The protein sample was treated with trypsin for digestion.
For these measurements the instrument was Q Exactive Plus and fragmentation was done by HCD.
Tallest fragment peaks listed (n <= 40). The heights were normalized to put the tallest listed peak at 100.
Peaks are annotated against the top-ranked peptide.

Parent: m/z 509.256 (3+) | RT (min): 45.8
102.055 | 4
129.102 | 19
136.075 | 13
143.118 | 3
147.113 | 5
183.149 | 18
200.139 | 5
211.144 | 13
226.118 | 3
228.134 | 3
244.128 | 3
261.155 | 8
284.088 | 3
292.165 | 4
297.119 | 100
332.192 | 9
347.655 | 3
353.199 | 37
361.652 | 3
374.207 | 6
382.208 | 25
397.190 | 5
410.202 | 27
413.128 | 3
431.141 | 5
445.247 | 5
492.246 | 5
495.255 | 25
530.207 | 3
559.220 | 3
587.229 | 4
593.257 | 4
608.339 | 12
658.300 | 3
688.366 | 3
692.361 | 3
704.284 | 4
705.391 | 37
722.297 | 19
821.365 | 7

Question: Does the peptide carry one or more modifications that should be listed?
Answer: No, none.

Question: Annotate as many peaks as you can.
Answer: 147.113 (y1 +K), 261.155 (y2 +N), 332.192 (y3 +A), 495.255 (y4 +Y), 608.339 (y5 +L), 705.391 (y6 +P), 353.199 (y6^2), 292.165 (b2 +YK), 593.257 (b5 +EGD), 722.297 (b6 +E), 361.652 (b6^2), 821.365 (b7 +V), 129.102 (y1-18), 244.128 (y2-17), 688.366 (y6-17), 704.284 (b6-18), 183.149 (PL-28 internal), 211.144 (PL internal), 374.207 (PLY internal), 431.141 (EGDE internal), 445.247 (PLYA internal), 102.055 (immonium E), 136.075 (immonium Y)

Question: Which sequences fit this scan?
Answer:
1. YKEGDEVPLYANK (99%)

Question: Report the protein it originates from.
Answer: Transmembrane 9 superfamily member (AXG93_4343s1660, A0A176VWY3), residues 34 to 46.

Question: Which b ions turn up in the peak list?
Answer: b2, b5, b6 and b7.

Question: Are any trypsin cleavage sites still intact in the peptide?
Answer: Yes, 1: after K2.